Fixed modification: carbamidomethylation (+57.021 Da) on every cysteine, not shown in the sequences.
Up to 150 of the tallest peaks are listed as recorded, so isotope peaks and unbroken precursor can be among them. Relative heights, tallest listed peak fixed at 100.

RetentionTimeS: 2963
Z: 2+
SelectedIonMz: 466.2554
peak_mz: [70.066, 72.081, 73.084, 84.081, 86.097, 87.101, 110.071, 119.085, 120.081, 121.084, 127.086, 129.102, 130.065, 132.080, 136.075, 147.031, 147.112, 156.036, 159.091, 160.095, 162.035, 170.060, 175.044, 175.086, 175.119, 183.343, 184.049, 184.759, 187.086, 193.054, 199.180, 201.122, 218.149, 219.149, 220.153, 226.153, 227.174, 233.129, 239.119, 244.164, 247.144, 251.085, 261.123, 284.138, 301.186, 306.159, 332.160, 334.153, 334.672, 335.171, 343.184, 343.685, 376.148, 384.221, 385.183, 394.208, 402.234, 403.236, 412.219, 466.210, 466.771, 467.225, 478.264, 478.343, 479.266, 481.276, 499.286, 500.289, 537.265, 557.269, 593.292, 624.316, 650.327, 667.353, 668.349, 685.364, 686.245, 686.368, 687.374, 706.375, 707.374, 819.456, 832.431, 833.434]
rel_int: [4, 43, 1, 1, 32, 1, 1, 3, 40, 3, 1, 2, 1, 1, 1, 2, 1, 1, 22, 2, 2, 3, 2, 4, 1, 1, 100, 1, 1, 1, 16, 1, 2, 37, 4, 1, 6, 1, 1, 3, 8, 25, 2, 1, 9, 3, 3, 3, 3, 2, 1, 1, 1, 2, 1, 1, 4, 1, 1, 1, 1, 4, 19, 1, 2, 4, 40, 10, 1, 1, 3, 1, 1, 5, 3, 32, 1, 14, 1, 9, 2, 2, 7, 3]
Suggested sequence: VFWPTGPK 99%
PTMs: none | Molecular formula: C47H66N10O10 | Monoisotopic mass: 930.4963 Da | Error: -0.1 ppm | Matched intensity: 55% | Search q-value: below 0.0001 | Species: Amycolatopsis mediterranei
Annotated peaks: 70.07: immonium P; 72.08: immonium V; 73.08: immonium V isotope; 84.08: immonium K-NH3; 120.08: immonium F; 121.08: immonium F isotope; 129.10: y1-H2O; 147.11: y1; 159.09: immonium W; 160.10: immonium W isotope; 219.15: a2; 220.15: a2 isotope; 226.15: y2-H2O; 244.16: y2; 247.14: b2; 284.14: internal WP; 301.19: y3; 306.16: internal FW-CO; 334.15: internal FW; 334.67: y6-NH3 2+; 335.17: y6-NH3 2+ isotope; 343.18: y6 2+; 384.22: y4-H2O; 385.18: internal WPT; 402.23: y4; 403.24: y4 isotope; 481.28: y5-H2O; 499.29: y5; 500.29: y5 isotope; 667.35: y6-H2O; 685.36: y6; 686.37: y6 isotope; 687.37: y6 2nd isotope; 832.43: y7; 833.43: y7 isotope

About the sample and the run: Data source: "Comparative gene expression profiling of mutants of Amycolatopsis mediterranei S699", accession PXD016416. Origin (species): Amycolatopsis mediterranei S699. Sample details: material: cells. enzyme=trypsin. Instrument for these spectra: Q Exactive.